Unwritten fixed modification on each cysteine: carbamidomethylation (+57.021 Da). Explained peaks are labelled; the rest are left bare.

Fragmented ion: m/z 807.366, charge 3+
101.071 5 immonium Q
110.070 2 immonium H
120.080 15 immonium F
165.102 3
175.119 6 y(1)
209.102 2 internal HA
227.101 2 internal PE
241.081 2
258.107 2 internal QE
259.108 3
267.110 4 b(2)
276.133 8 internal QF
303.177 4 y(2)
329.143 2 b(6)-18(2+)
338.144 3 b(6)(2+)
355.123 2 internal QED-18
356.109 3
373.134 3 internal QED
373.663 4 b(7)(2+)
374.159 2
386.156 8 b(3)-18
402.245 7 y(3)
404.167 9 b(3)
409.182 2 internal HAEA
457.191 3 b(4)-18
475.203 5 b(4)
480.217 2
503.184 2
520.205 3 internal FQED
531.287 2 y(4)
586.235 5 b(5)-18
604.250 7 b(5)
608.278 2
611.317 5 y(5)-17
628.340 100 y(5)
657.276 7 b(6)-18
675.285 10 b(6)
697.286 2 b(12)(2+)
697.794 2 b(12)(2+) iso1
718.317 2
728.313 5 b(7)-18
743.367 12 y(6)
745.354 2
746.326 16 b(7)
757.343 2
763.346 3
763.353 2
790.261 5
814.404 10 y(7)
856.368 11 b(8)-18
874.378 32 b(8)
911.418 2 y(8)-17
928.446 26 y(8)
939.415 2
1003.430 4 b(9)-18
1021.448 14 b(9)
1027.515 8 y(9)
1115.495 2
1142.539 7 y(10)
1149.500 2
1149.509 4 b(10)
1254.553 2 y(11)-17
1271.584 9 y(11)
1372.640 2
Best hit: EHHAEAAQFQEDVNADPEVQR 99%
Mods: none
Chemical formula: C101H150N32O38
Theoretical neutral mass: 2419.0789 Da
Share of listed intensity explained: 90%
Bond coverage: 19 of 20
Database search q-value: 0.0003
Precursor neutral mass: 2419.076 Da

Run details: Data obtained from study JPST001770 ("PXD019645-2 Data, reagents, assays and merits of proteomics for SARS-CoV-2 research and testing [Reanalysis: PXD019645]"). The proteins underwent trypsin digestion. MS used: Orbitrap Fusion Lumos.